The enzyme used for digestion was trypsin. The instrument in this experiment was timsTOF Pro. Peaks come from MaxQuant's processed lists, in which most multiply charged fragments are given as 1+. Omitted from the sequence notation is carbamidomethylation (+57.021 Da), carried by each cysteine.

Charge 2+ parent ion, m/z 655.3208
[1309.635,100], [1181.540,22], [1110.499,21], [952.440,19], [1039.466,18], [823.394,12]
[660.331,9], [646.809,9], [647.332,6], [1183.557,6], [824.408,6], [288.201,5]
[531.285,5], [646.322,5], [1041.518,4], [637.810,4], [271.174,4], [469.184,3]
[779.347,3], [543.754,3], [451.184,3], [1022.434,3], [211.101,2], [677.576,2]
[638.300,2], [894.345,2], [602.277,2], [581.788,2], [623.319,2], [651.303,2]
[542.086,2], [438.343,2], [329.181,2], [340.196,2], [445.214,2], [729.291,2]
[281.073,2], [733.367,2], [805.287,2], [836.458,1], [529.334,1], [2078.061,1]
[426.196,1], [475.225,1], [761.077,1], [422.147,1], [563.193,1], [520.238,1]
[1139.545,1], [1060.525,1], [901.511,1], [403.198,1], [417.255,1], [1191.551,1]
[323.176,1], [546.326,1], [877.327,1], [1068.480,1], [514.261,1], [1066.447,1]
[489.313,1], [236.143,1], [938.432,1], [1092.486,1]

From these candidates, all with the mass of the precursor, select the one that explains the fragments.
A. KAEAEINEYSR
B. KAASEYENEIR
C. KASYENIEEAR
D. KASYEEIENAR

Which one? B, KAASEYENEIR. Series b and y, matched ions: 3 for A, 12 for B, 2 for C and 2 for D.

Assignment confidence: firm
Assignments: y2 = 288.20, y4 = 531.29, y5 = 660.33, y6 = 823.39, y7 = 952.44, y8 = 1039.47, y8++ = 520.24, y9 = 1110.50, y10 = 1181.54, b3 = 271.17, b7 = 779.35, b9 = 1022.43, y4-NH3 = 514.26, y6-H2O++ = 403.20, y9-H2O = 1092.49, b4-H2O = 340.20, parent-H2O++ = 646.32, parent-NH3++ = 646.81, parent = 1309.64, int ASEY = 451.18